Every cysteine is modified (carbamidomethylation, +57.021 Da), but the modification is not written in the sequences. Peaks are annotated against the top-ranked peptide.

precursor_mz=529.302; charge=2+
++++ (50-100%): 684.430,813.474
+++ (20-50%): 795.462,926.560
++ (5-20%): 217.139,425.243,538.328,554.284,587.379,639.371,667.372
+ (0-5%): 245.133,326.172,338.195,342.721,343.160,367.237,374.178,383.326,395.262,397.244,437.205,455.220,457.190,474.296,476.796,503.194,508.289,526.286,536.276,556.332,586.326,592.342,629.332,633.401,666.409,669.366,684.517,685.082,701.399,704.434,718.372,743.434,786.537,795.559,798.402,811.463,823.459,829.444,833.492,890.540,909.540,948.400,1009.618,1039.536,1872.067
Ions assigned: 474.296 is y4+; 587.379 is y5+ +L; 684.430 is y6+ +P; 342.721 is y6++; 813.474 is y7+ +E; 926.560 is y8+ +L; 245.133 is b2+ +ML; 374.178 is b3+ +E; 798.402 is b7+; 666.409 is y6-H2O+; 795.462 is y7-H2O+; 909.540 is y8-NH3+; 217.139 is a2+; 326.172 is int(PLD); 425.243 is int(PLDV); 538.328 is int(PLDVI)
Possible sequences:
* MLEPLDVIK | 0.99
Modified residues: none; Formula: C48H84N10O14S; Matched intensity: 78%; Bonds covered: 6 of 8; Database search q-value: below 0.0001; Order taken from the database: D6-V7, I8-K9

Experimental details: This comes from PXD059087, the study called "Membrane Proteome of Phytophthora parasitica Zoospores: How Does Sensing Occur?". The analysed material came from Phytophthora nicotianae. Sample conditions: material: zoospore flagella membrane fraction; time: zoospore stage; medium: V8 liquid medium, then 2% water agar for 7 days, zoospores released in water; extract: membrane-enriched (Mem-PER), SDS-PAGE gel band in-gel tryptic digest. Proteins were digested with trypsin. Data acquired on timsTOF Pro.